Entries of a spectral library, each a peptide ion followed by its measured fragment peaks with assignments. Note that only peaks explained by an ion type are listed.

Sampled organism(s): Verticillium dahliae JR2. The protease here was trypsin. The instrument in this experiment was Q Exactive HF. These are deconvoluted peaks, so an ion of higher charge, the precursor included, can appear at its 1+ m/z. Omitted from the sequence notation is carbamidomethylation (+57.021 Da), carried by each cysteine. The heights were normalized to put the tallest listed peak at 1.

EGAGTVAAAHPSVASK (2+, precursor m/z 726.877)
110.072[0.05] "imm H"
129.102[0.15] "y1-18"
130.087[0.05] "y1-17"
147.113[0.11] "y1"
159.076[0.06] "a2"
169.061[0.05] "b2-18"
187.072[0.13] "b2"
216.135[0.05] "y2-18"
230.113[0.04] "a3"
234.145[0.20] "y2"
240.098[0.09] "b3-18"
258.109[0.07] "b3"
287.135[0.04] "a4"
297.119[0.06] "b4-18"
305.182[0.22] "y3"
315.131[0.05] "b4"
329.182[0.05] "internal-AGTV"
351.176[0.06] "internal-AAAH"
355.198[0.05] "internal-PSVA"
398.166[0.35] "b5-18"
404.252[0.05] "y4"
416.176[0.08] "b5"
487.250[0.04] "a6"
491.282[0.09] "y5"
497.235[0.24] "b6-18"
515.246[0.05] "b6"
519.290[0.07] "y11^2"
568.273[0.16] "b7-18"
570.324[0.08] "y6-18"
588.336[0.98] "y6"
639.311[0.11] "b8-18"
707.384[0.07] "y7-18"
710.348[0.07] "b9-18"
796.433[0.38] "y8"
847.403[0.07] "b10-18"
865.413[0.13] "b10"
867.469[0.57] "y9"
920.487[0.07] "y10-18"
938.506[1.00] "y10"
1037.577[0.41] "y11"
1138.624[0.12] "y12"
1195.639[0.27] "y13"
1219.620[0.04] "b14"
Match confidence: almost certain

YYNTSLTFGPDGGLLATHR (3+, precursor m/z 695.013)
155.081[0.16] "internal-GP"
173.092[0.09] "internal-AT"
173.128[0.07] "internal-SL-28"
175.120[0.17] "y1"
198.088[0.03] "internal-NT-18"
201.123[0.07] "internal-SL"
213.087[0.07] "internal-PD"
216.098[0.17] "internal-NT"
270.108[0.06] "internal-GPD"
278.112[0.07] "internal-YN"
284.161[0.11] "internal-TSL-18"
299.139[0.81] "a2"
302.171[0.06] "internal-TSL"
312.177[0.07] "y2"
327.131[0.21] "b2"
413.227[0.21] "y3"
484.263[0.35] "y4"
597.347[0.35] "y5"
710.429[0.08] "y6"
767.454[0.13] "y7"
771.400[0.06] "y15^2"
824.473[0.35] "y8"
939.503[0.18] "y9"
1036.556[0.57] "y10"
1093.576[1.00] "y11"
1240.644[0.32] "y12"
1341.690[0.34] "y13"
Match confidence: almost certain

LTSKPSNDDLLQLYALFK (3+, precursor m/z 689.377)
147.113[0.22] "y1"
187.144[0.32] "a2"
197.129[0.08] "b2-18"
214.155[0.04] "internal-LQ-28"
215.139[0.22] "b2"
216.134[0.18] "internal-SK"
235.107[0.09] "internal-YA"
242.150[0.25] "internal-LQ"
276.171[0.04] "y2-18"
277.154[0.04] "y2-17"
294.182[0.46] "y2"
348.192[0.29] "internal-LYA"
405.214[0.05] "internal-QLY"
407.265[0.24] "y3"
414.162[0.11] "internal-PSND"
461.278[0.03] "y4-17"
470.724[0.04] "b9-18^2"
478.304[0.33] "y4"
527.262[0.04] "b10-18^2"
529.189[0.24] "internal-PSNDD"
641.366[0.61] "y5"
642.269[0.09] "internal-PSNDDL"
754.449[0.72] "y6"
865.482[0.45] "y7-17"
882.509[0.77] "y7"
940.435[0.04] "b9-18"
941.436[0.04] "b9-18 13C"
958.449[1.00] "b9"
995.594[0.30] "y8"
1043.534[0.04] "a10"
1053.526[0.03] "b10-18"
1054.504[0.04] "b10-17"
1071.531[0.62] "b10"
Match confidence: almost certain

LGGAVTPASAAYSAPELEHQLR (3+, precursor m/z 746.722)
169.097[0.07] "internal-PA"
171.113[0.10] "b2"
175.119[0.07] "y1"
183.113[0.04] "internal-VT-18"
186.088[0.08] "internal-GGA"
199.108[0.04] "internal-TP"
201.123[0.05] "internal-VT"
228.134[0.23] "b3"
238.119[0.05] "internal-PAS-18"
256.129[0.10] "internal-PAS"
271.176[0.20] "y2-17"
285.156[0.15] "internal-GGAV"
299.171[0.23] "b4"
327.166[0.08] "internal-PASA"
416.261[0.04] "y3"
481.274[0.05] "b6-18"
553.319[0.14] "y4"
561.266[0.07] "internal-PASAAY"
682.366[0.08] "y5"
795.452[0.07] "y6"
920.967[0.07] "y17^2"
1021.542[1.00] "y8"
1092.580[0.23] "y9"
1179.611[0.41] "y10"
1342.675[0.34] "y11"
1413.715[0.18] "y12"
1484.752[0.05] "y13"
1571.770[0.11] "y14"
1739.874[0.32] "y16"
Match confidence: almost certain